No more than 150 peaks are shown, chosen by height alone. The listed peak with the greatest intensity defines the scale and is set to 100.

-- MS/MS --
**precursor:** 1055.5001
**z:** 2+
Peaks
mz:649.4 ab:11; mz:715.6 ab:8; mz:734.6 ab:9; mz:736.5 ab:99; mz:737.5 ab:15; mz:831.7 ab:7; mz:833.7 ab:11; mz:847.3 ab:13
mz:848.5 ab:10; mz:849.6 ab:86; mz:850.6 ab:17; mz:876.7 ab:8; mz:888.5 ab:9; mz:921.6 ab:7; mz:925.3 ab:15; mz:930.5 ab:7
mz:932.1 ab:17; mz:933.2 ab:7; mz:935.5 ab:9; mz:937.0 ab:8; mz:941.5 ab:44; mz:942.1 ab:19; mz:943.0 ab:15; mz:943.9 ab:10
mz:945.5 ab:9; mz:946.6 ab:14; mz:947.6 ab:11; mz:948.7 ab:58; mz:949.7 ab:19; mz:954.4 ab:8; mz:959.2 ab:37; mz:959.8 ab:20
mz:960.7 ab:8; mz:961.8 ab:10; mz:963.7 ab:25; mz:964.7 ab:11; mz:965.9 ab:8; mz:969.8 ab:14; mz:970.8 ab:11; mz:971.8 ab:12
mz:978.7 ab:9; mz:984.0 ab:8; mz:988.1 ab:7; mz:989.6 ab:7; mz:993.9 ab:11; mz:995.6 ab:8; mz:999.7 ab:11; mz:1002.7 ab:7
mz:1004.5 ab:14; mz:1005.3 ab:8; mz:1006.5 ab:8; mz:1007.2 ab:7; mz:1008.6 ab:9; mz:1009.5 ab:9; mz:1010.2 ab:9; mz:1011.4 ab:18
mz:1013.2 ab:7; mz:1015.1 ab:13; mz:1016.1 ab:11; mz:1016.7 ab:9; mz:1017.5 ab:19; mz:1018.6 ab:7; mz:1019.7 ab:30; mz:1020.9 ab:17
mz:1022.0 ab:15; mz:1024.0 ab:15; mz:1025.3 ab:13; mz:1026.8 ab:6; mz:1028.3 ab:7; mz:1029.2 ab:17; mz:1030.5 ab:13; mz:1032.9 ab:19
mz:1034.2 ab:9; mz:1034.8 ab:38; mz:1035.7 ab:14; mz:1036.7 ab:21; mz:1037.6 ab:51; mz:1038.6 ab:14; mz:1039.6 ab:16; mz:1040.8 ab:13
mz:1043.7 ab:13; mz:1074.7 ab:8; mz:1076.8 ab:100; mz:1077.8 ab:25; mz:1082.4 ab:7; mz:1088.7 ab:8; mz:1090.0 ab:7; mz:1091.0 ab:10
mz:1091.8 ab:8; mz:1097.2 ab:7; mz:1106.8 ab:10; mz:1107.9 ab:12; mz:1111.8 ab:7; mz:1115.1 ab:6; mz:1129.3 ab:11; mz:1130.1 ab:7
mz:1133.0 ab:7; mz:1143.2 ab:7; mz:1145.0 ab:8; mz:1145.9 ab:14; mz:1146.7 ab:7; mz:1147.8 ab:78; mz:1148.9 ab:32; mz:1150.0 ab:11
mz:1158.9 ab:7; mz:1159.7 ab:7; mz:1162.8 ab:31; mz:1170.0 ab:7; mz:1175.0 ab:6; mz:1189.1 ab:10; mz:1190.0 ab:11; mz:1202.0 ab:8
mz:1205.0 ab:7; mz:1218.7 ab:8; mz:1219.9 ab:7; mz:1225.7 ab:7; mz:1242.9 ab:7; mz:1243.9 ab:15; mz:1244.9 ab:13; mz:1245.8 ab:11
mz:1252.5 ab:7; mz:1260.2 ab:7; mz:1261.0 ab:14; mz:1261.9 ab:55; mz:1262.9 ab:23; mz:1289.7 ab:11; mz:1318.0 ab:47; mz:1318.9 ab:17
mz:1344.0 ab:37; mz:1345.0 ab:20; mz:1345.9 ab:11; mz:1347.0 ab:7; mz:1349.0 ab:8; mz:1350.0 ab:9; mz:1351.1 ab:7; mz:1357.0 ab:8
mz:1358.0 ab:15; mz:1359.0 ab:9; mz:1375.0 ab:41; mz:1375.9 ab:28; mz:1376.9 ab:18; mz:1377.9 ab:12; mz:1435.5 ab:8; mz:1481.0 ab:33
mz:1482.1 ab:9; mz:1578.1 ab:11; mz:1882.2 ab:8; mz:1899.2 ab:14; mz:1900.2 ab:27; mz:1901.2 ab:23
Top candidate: LANDSEYGLAGAVISTDEER (confident, 99%)
PTMs: none
Monoisotopic mass: 2108.9862 Da
Precursor error: -0.3 ppm
Share of listed intensity explained: 43%
Bond coverage: 9 of 19
Source protein: Aldehyde dehydrogenase domain-containing protein (SELMODRAFT_272160, D8T5B3)
Residues: 413-432
Observed mass: 2108.986 Da
Fragment matches:
| m/z | ion |
|---|---|
| 736.5 | y6 |
| 849.6 | y7 |
| 948.7 | y8 |
| 1019.7 | y9 |
| 1076.8 | y10 |
| 1147.8 | y11 |
| 1261.0 | y12 |
| 1318.0 | y13 |
| 1481.0 | y14 |
| 850.6 | b8 |
| 963.7 | b9 |
| 1034.8 | b10 |
| 1162.8 | b12 |
| 1261.9 | b13 |
| 1375.0 | b14 |
| 831.7 | y7-18 |
| 1002.7 | y9-17 |
| 1242.9 | y12-18 |
| 833.7 | b8-17 |
| 946.6 | b9-17 |
| 1016.7 | b10-18 |
| 1074.7 | b11-17 |
| 1357.0 | b14-18 |
| 1243.9 | b13-18 or y12-17 |
| 737.5 | y6 isotope |
| 949.7 | y8 isotope |
| 964.7 | b9 isotope |
| 1035.7 | b10 isotope |
| 1077.8 | y10 isotope |
| 1148.9 | y11 isotope |
| 1262.9 | b13 isotope |
| 1318.9 | y13 isotope |
| 1375.9 | b14 isotope |
| 1482.1 | y14 isotope |

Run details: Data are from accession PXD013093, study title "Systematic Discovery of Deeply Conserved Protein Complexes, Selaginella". Sample: Selaginella moellendorffii. Sample conditions: run type: fraction series; material: green tissue; extract: native protein extract, size exclusion chromatography; fraction: SEC fraction 26. Digestion: trypsin. Instrument of acquisition: Orbitrap Fusion Lumos. Fragment tolerance: 0.5 m/z.